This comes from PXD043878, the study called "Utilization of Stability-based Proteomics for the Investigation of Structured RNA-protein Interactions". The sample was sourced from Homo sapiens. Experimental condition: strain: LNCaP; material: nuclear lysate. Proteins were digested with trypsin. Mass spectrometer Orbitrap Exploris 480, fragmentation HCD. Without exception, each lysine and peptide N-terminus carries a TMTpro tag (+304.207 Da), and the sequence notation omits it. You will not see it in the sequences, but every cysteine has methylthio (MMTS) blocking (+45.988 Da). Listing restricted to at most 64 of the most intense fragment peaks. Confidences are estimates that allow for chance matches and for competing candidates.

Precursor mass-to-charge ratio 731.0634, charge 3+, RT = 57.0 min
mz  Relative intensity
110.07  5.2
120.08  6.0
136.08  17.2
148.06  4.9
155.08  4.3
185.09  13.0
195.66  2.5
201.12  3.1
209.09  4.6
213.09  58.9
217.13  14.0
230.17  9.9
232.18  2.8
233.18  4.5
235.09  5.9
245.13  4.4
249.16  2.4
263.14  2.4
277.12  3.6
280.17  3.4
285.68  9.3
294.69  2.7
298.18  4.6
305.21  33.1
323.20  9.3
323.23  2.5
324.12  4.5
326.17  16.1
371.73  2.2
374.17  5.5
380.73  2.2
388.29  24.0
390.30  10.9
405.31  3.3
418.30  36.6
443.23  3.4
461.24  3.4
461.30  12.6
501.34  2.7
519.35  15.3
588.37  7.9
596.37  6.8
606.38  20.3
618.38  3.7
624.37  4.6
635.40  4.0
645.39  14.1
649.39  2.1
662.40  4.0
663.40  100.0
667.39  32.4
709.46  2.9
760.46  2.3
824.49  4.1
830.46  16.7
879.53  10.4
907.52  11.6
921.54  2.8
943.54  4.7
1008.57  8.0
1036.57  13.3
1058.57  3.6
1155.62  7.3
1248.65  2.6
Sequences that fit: {"ITSGPFEPDLYKSE": "near certain"}
Modifications: only the fixed ones
Monoisotopic mass: 2190.1705 Da
Precursor mass error: -1.0 ppm
Matched intensity: 79%
Bond coverage: 13 of 13
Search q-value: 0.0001
Organism: Homo sapiens
Specificity: one end was not made by the enzyme
Order not fixed by the main ion series: none
Identified fragments: 663.40: b_4; 213.09: int(PD); 418.30: b_1; 305.21: intact tag; 667.39: y_3; 606.38: b_3; 136.08: imm Y; 830.46: y_4; 326.17: int(PDL); 519.35: b_2; 645.39: b_4-H2O; 217.13: int(PF-CO); 1036.57: b_7; 185.09: int(PD-CO); 907.52: b_6; 390.30: a_1; 879.53: a_6; 1008.57: a_7; 588.37: b_3-H2O; 1155.62: y_7; 596.37: int(YK); 120.08: imm F; 235.09: y_2; 374.17: int(PFE); 148.06: y_1; 943.54: y_5; 245.13: int(PF); 155.08: int(GP); 824.49: int(DLYK); 635.40: a_4; 1058.57: y_6; 277.12: int(FE); 709.46: int(LYK); 921.54: int(PDLYK); 501.34: b_2-H2O; 1248.65: b_9; 760.46: b_5; 649.39: y_3-H2O